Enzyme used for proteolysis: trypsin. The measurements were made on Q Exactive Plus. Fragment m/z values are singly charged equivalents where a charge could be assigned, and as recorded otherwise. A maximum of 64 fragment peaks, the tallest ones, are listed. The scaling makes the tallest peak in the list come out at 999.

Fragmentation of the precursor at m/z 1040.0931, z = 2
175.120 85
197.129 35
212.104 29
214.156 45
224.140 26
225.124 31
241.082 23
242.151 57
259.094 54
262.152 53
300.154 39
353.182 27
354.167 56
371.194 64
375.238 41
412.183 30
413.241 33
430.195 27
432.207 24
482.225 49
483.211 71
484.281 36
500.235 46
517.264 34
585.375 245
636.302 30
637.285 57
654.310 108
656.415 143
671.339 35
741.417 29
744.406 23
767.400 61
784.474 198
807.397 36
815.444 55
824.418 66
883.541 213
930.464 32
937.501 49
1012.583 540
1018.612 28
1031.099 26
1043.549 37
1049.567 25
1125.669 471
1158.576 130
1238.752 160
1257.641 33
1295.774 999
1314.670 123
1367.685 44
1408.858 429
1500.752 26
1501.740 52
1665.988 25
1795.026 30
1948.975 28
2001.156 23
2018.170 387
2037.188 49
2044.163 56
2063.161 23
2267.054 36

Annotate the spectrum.
175.12 y1
262.15 y2
375.24 y3
585.38 y5
656.42 y6
784.47 y7
883.54 y8
1012.58 y9
1125.67 y10
1238.75 y11
1295.77 y12
1408.86 y13
242.15 b2
371.19 b3
500.24 b4
671.34 b5
224.14 b2-H2O
225.12 b2-NH3
353.18 b3-H2O
354.17 b3-NH3
482.23 b4-H2O
483.21 b4-NH3
654.31 b5-NH3
767.40 b6-NH3
824.42 b7-NH3
937.50 b8-NH3
214.16 a2
1031.10 precursor-H2O^2
241.08 int. EE-H2O
259.09 int. EE
412.18 int. EEK(+43.01)-H2O
413.24 int. GLIE
430.20 int. EEK(+43.01)

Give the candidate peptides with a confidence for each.
QLEEK(+43.01)LGLIEVQAPILSR [probable, 90%]

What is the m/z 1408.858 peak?
m/z 1408.858 corresponds to y13, i.e. the last 13 residues (LGLIEVQAPILSR), charge 1+.